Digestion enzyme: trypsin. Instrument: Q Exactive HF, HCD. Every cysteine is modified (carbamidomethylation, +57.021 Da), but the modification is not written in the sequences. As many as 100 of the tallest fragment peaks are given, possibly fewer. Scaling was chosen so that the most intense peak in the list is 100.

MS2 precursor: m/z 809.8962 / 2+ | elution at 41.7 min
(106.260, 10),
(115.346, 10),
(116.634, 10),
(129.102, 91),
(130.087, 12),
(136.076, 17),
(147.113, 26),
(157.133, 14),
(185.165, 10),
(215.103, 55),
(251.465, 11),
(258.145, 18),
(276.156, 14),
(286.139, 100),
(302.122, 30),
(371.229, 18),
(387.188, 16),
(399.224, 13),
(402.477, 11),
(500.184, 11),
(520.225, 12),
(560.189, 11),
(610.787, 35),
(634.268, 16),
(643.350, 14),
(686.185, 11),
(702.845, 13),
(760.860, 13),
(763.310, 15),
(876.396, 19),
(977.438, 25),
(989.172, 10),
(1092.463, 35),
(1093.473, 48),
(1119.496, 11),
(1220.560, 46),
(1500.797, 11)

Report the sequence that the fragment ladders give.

Taking the precursor at m/z 809.8962 with its charge of 2+, we get a neutral mass of 1617.778 Da.

y ions, from the C-terminus, starting at water plus a proton (19.018):
y1 147.113: +128.095 = K
y2 276.156: +129.043 = E
y4 520.225: +244.069 = possibly D + E, or M(+15.99) + P (order not shown)
y5 634.268: +114.043 = N
y6 763.310: +129.042 = E
y7 876.396: +113.086 = L/I
y8 977.438: +101.042 = T
y9 1092.463: +115.025 = D
y10 1220.560: +128.097 = K
From the final y ion to the full peptide (MH+): 398.23 = a stretch that the mass alone does not identify

Reading from the N-terminal end, the b series starts at a proton (1.007):
b2 215.103: +214.096 = possibly D + V (order not shown)
b3 286.139: +71.036 = A
b4 399.224: +113.085 = L/I

From these steps alone: [214.096 Da]ALKDTLEN[244.069 Da]EK. Read L as L or I.

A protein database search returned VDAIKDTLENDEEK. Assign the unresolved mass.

VD accounts for the 214.096 gap (calc. 214.095).
DE accounts for the 244.069 gap (calc. 244.070).
Peptide mass: 1617.773 Da (calculated).

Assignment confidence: high, 99%
Identified fragments:
y1: 147.113
y2: 276.156
y4: 520.225
y5: 634.268
y6: 763.310
y7: 876.396
y8: 977.438
y9: 1092.463
y10: 1220.560
y10 2+: 610.787
y12 2+: 702.845
b2: 215.103
b3: 286.139
b4: 399.224
y1-H2O: 129.102
y1-NH3: 130.087
y3-H2O: 387.188
a3: 258.145
a4: 371.229
y9 isotope: 1093.473